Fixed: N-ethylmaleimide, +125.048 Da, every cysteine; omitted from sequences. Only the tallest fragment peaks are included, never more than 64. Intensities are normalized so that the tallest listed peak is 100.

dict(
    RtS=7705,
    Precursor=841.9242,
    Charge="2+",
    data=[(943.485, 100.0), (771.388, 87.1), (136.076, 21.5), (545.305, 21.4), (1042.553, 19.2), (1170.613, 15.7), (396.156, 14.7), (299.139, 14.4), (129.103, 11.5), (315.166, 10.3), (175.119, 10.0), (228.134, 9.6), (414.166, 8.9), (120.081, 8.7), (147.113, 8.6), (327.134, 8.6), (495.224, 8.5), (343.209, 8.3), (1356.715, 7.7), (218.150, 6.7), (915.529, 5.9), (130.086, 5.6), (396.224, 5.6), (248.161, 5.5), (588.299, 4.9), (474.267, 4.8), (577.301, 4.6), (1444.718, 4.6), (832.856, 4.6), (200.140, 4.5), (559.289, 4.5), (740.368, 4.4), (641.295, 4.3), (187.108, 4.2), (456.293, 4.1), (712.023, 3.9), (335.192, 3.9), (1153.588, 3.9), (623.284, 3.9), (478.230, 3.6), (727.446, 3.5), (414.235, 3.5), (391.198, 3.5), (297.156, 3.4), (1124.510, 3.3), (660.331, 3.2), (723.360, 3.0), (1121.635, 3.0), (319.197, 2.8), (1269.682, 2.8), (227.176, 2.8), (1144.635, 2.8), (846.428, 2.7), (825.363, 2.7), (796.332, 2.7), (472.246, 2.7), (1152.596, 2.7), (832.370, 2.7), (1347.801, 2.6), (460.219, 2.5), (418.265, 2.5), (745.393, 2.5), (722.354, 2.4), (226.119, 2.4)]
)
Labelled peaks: 175.119 y1 | 474.267 y4 | 545.305 y5 | 660.331 y6 | 846.428 y8 | 943.485 y9 | 472.246 y9++ | 1042.553 y10 | 1170.613 y11 | 1269.682 y12 | 1356.715 y13 | 327.134 b2 | 414.166 b3 | 641.295 b5 | 740.368 b6 | 1152.596 y11-H2O | 1153.588 y11-NH3 | 577.301 y11-NH3++ | 396.156 b3-H2O | 495.224 b4-H2O | 623.284 b5-H2O | 722.354 b6-H2O | 299.139 a2 | 187.108 int. SV | 200.140 int. VQ-CO | 228.134 int. VQ | 297.156 int. SVQ-H2O | 315.166 int. SVQ | 414.235 int. SVQV | 478.230 int. YSVQ | 136.076 immonium Y
Sequence: YYSVQVPSVDAPTTR (99%)
Mods: none | Calculated monoisotopic mass: 1681.8312 Da | Error: +1.6 ppm | Share of listed intensity explained: 59% | Backbone bonds with an ion: 10 of 14 | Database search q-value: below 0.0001 | Source protein: Protein KRTCAP2 homolog (CG31460, Q8INQ7) | Taxon: Drosophila melanogaster | Neutral mass: 1681.834 Da | Order not shown by the fragments: S8-V9, P12-T14

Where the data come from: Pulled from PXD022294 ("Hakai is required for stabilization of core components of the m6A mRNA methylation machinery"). The sample material stems from Drosophila melanogaster. The digesting enzyme was trypsin. Spectra were acquired by HCD fragmentation; the instrument was Q Exactive Plus.